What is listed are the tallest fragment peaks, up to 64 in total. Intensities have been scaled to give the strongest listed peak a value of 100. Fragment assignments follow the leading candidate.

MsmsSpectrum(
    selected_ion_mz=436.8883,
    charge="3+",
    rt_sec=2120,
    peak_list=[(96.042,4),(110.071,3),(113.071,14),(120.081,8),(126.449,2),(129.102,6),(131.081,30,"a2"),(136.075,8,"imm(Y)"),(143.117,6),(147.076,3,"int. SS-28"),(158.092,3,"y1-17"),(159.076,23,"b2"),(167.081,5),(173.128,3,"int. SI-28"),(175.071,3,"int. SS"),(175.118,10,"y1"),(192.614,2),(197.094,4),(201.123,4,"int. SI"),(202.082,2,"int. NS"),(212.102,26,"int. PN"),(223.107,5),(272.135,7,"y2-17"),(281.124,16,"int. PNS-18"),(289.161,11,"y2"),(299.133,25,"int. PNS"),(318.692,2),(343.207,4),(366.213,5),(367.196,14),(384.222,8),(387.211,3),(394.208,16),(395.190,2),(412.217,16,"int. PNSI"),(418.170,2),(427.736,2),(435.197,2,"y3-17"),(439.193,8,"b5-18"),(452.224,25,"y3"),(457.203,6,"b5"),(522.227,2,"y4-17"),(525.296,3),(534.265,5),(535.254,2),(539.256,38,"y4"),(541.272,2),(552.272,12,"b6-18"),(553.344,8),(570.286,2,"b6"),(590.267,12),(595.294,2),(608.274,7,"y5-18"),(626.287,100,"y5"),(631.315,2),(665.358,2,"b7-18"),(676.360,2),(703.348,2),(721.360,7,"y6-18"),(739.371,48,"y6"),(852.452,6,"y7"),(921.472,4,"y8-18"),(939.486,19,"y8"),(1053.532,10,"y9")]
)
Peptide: GTPNSILSSYNR
Certainty: secure
Runners-up: nothing close
Precursor error: -3.0 ppm | Intensity explained: 76% | Bond coverage: 10 of 11 | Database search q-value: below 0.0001 | Protein match: Aconitate hydratase, mitochondrial (SMACR_03518, A0A8S9A201) | Measured neutral mass: 1307.643 Da | Order not fixed by the main ion series: G1-T2

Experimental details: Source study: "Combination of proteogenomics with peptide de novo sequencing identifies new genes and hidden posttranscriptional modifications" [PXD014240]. The sample analysed here came from Sordaria macrospora. Experimental condition: strain: R19027 (wild type); genotype: wild type; genome: PRJNA391581; material: mycelium; time: 7 days; medium: BMM liquid medium; method: trypsin digestion, pH 8. Digestion enzyme: trypsin.